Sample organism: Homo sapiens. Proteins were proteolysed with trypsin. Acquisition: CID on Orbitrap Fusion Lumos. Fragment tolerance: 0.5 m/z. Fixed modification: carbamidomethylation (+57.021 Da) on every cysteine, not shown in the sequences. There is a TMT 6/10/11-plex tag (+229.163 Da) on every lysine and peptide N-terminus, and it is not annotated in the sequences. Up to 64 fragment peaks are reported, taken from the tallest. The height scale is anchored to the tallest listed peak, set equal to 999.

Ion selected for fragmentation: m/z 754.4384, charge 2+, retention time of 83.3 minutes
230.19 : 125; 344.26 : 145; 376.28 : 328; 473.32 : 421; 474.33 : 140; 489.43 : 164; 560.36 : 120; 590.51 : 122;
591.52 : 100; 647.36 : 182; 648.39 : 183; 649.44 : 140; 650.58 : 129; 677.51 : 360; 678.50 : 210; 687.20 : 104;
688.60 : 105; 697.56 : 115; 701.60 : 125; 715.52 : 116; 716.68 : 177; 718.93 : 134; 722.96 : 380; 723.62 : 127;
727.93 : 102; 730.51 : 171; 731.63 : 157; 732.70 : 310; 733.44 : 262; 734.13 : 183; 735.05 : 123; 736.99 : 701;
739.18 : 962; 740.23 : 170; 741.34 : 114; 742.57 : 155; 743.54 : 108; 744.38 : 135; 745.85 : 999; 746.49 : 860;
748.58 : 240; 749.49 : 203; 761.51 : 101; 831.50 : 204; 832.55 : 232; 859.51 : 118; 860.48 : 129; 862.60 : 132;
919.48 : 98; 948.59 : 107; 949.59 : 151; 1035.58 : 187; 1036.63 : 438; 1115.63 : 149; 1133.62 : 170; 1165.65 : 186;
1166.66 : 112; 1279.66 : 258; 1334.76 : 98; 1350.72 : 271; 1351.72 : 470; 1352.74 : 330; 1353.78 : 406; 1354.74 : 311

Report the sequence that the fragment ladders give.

Precursor (2+) at m/z 754.4384: neutral mass 1506.862 Da.

y series, read from the C-terminus, starting from water plus a proton (19.018):
y1 376.28: +357.26 = K(+229.16)
y2 489.43: +113.15 = L/I
y3 590.51: +101.08 = T
y4 677.51: +87.00 = S
y5 748.58: +71.07 = A
y7 948.59: +200.01 = a mass that would fit A + E, or L/I + S, or T + V
y8 1035.58: +86.99 = S
From the end of the y ladder to the whole peptide (MH+): 472.29 = a mass that would fit D + Q, or E + N, or G + W, or R + S, after taking off the terminal +229.16

Starting from a proton (1.007), the b series reads from the N-terminus:
b1 344.26: +343.25 = N with the terminal +229.16
b2 473.32: +129.06 = E
b3 560.36: +87.04 = S
b4 647.36: +87.00 = S
b6 831.50: +184.14 = a mass that would fit A + L/I, or P + S

From b 647.36, y 748.58 and the neutral mass: 112.94 = L/I

The peptide that matches is NESSLASTLK, with a calculated mass of 1506.866 Da. The masses do not tell L from I, so that choice is not read from the ladders.

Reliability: 99%
Fragment assignments: 344.26: b1+, 376.28: y1+, 473.32: b2+, 474.33: b2+ iso1, 489.43: y2+, 560.36: b3+, 590.51: y3+, 647.36: b4+, 677.51: y4+, 678.50: y4+ iso1, 730.51: y5-H2O+, 745.85: precursor-H2O++, 748.58: y5+, 831.50: b6+, 948.59: y7+, 1035.58: y8+, 1115.63: b9-NH3+